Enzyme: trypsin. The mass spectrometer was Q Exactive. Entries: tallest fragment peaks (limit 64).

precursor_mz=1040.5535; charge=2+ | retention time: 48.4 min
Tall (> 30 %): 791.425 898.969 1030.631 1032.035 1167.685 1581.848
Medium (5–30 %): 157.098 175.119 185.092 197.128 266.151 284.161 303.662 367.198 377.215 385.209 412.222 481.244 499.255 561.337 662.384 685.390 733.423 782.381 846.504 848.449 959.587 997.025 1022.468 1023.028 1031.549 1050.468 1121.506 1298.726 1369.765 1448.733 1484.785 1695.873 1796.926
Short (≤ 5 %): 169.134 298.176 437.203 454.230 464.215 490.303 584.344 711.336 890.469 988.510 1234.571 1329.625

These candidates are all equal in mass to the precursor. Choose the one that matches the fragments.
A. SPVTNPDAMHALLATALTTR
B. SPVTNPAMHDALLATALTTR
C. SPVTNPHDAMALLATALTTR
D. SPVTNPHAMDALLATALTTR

Answer: A
Number of matched b and y ions: 29 for A, 24 for B, 24 for C and 24 for D.

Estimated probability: 99%
Fragment matches:
175.119: y1
377.215: y3
490.303: y4
561.337: y5
662.384: y6
733.423: y7
846.504: y8
959.587: y9
1030.631: y10
1167.685: y11
584.344: y11++
1298.726: y12
1369.765: y13
685.390: y13++
1484.785: y14
1581.848: y15
791.425: y15++
1695.873: y16
848.449: y16++
1796.926: y17
898.969: y17++
997.025: y19++
185.092: b2
284.161: b3
385.209: b4
499.255: b5
711.336: b7
1050.468: b10
1121.506: b11
890.469: y17-NH3++
988.510: y19-NH3++
266.151: b3-H2O
367.198: b4-H2O
481.244: b5-H2O
157.098: a2
1022.468: a10
1031.549: p-H2O++
1032.035: p-NH3++
169.134: int(PV-CO)
197.128: int(PV)
298.176: int(PVT)
412.222: int(PVTN)